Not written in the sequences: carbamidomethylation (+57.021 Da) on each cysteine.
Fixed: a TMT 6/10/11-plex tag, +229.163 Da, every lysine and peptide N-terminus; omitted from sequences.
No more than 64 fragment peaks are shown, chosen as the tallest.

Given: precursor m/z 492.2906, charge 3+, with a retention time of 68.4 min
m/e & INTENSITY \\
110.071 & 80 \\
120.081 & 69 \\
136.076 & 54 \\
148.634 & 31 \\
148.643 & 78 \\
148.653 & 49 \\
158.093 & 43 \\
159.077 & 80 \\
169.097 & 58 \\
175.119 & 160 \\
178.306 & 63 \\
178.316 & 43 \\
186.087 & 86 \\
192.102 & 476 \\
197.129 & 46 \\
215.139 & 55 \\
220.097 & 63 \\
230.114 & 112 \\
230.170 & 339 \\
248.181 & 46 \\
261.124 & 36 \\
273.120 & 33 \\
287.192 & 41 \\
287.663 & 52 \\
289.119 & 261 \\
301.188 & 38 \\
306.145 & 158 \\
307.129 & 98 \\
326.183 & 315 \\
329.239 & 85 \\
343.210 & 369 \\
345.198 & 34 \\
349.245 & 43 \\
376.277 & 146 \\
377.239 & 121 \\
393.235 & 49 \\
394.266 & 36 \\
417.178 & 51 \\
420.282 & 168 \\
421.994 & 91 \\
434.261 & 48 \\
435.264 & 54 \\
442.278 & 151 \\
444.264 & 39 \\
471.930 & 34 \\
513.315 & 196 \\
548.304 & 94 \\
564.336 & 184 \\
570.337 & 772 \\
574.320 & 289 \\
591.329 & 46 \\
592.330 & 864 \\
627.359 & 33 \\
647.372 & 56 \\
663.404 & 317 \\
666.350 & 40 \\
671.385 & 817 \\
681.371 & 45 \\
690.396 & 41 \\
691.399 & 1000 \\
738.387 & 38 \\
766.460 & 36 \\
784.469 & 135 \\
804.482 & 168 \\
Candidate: GFGTVITGAVPAR
How sure: 0.99
PTMs: only the fixed ones; Theoretical neutral mass: 1473.8507 Da; Precursor mass error: -0.5 ppm; Matched intensity: 70%; Neutral mass: 1473.850 Da; Order taken from the database: G3-T4, P11-A12
Marked peaks: 120.08 imm(F); 158.09 y1-NH3; 159.08 int. GT; 169.10 int. PA; 175.12 y1; 197.13 int. VP; 215.14 int. IT; 230.11 int. TGA; 230.17 whole tag; 287.19 b1; 306.15 int. FGT; 326.18 y3-NH3; 343.21 y3; 434.26 b2; 442.28 y4; 513.32 y5; 564.34 a4; 570.34 y6; 574.32 b4-H2O; 592.33 b4; 663.40 a5; 671.39 y7; 691.40 b5; 766.46 y8-H2O; 784.47 y8; 804.48 b6

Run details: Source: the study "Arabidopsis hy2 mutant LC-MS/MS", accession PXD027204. The sample was prepared from Arabidopsis thaliana. Conditions of this sample: strain: Col-4; material: seedlings; genotype: wild type; medium: half-strength Murashige and Skoog, 1% sucrose, agar; fraction: 5. Proteolytic enzyme: trypsin. The instrument was Orbitrap Fusion Lumos, and the fragmentation method was HCD.